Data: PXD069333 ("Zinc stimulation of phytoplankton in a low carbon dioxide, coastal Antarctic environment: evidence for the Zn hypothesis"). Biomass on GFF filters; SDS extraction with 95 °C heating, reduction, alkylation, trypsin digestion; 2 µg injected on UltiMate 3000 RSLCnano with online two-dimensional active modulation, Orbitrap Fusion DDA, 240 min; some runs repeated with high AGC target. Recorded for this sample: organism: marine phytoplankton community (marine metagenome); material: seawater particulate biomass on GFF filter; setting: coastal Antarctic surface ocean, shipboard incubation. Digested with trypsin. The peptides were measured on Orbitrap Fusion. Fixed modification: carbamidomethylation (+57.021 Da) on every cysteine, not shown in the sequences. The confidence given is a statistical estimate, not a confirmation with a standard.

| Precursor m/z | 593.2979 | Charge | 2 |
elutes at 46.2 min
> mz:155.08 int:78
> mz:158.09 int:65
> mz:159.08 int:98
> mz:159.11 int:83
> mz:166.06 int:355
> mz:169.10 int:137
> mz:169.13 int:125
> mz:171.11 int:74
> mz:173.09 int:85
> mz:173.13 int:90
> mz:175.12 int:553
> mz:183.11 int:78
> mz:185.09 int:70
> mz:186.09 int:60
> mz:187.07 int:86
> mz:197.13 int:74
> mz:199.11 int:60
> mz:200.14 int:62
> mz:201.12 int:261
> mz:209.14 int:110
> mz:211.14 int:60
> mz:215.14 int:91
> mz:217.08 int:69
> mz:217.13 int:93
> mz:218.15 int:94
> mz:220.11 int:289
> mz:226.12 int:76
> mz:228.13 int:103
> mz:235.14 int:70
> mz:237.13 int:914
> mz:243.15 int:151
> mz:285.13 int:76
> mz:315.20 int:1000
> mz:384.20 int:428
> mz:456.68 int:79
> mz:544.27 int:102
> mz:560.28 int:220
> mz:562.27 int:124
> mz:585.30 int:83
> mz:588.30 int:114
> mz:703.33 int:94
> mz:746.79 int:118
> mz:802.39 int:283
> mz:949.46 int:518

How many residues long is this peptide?
Its length is 11 residues.

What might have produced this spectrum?
VHFVDASDPAK
Confidence in the match: secure, 99%

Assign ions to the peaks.
y2+ 218.15, y3+ 315.20, y6+ 588.30, y7+ 703.33, y8+ 802.39, y9+ 949.46, b2+ 237.13, b3+ 384.20, y2-H2O+ 200.14, y2-NH3+ 201.12, a2+ 209.14, internal-AS 159.08, internal-PA 169.10, internal-DA 187.07

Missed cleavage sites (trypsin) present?
Count: 0.